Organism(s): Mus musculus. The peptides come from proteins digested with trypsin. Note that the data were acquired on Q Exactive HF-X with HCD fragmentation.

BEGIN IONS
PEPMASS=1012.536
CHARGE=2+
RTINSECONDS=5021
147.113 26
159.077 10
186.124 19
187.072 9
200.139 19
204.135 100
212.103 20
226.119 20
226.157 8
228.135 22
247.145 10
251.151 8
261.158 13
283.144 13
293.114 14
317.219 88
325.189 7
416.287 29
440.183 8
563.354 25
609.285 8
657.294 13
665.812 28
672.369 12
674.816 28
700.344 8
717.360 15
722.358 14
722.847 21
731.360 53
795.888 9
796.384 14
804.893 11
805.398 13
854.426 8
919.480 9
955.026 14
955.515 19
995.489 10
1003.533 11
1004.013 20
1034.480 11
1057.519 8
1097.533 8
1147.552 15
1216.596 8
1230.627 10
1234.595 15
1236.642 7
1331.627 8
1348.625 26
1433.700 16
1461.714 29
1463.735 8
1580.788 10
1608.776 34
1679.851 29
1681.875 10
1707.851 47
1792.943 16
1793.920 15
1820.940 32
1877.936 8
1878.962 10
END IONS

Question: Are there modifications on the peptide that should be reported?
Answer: No modification to report.

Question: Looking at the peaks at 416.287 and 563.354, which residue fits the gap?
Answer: The spacing comes out at 147.067. That corresponds to phenylalanine (F), residue mass 147.068.

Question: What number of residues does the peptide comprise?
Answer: Residue count: 19.

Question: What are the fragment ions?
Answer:
m/z 147.113: y1
m/z 159.077: a2
m/z 186.124: y2-18
m/z 187.072: b2
m/z 200.139: internal NI-28
m/z 204.135: y2
m/z 228.135: internal NI
m/z 247.145: internal FV
m/z 261.158: internal IF
m/z 317.219: y3
m/z 416.287: y4
m/z 563.354: y5
m/z 609.285: b12-17^2
m/z 665.812: b13-18^2
m/z 674.816: b13^2
m/z 722.358: b14-18^2
m/z 722.847: b14-17^2
m/z 731.360: b14^2
m/z 795.888: b15-18^2
m/z 796.384: b15-17^2
m/z 804.893: b15^2
m/z 805.398: b15^2 13C
m/z 854.426: b16^2
m/z 955.026: y18^2
m/z 1003.533: precursor-18^2
m/z 1004.013: precursor-17^2
m/z 1147.552: b11
m/z 1234.595: b12
m/z 1348.625: b13
m/z 1461.714: b14
m/z 1580.788: a15
m/z 1608.776: b15
m/z 1679.851: a16
m/z 1707.851: b16
m/z 1792.943: a17
m/z 1820.940: b17
m/z 1877.936: b18

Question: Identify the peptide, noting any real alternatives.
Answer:
1. DANGNSFATRLSNIFVIGK (confidence 99%)

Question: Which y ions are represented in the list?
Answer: y1, y2, y3, y4, y5 and y18.

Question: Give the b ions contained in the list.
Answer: b2, b11, b12, b13, b14, b15, b16, b17 and b18.